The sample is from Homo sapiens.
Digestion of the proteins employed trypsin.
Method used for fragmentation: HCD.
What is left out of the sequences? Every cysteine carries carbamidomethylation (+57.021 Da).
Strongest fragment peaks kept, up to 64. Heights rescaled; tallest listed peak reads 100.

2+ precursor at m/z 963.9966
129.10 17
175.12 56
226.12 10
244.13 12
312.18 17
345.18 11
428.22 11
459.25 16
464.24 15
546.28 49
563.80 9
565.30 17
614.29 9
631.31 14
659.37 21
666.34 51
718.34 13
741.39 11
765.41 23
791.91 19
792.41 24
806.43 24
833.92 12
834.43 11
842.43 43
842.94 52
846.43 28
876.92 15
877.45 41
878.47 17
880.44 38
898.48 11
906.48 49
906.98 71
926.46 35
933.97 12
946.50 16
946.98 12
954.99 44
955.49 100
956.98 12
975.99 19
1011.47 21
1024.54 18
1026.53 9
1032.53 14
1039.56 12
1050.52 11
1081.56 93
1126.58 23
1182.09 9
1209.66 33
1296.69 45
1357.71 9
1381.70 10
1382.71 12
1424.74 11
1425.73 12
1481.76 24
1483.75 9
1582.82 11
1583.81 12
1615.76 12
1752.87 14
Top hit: DKTTGQSKGFAFISFHR - high, 99%
Monoisotopic mass: 1925.9748 Da
Precursor mass error: +2.0 ppm
Protein's organism: Homo sapiens
Stretches of unproven order: none
Annotated peaks: [(175.12, "y1"), (226.12, "b2-H2O"), (244.13, "b2"), (312.18, "y2"), (345.18, "b3"), (428.22, "b4-H2O"), (459.25, "y3"), (546.28, "y4"), (614.29, "b6-NH3"), (631.31, "b6"), (659.37, "y5"), (718.34, "b7"), (741.39, "y13++"), (791.91, "y14++"), (792.41, "y14++ iso1"), (806.43, "y6"), (833.92, "y15-NH3++"), (842.43, "y15++"), (842.94, "y15++ iso1"), (846.43, "b8"), (906.48, "y16++"), (906.98, "y16++ iso1"), (954.99, "parent-H2O++"), (955.49, "parent-NH3++"), (1024.54, "y8"), (1050.52, "b10"), (1081.56, "y9"), (1209.66, "y10"), (1296.69, "y11"), (1381.70, "b13"), (1382.71, "b13 iso1"), (1424.74, "y12"), (1425.73, "y12 iso1"), (1481.76, "y13"), (1582.82, "y14"), (1752.87, "b16")]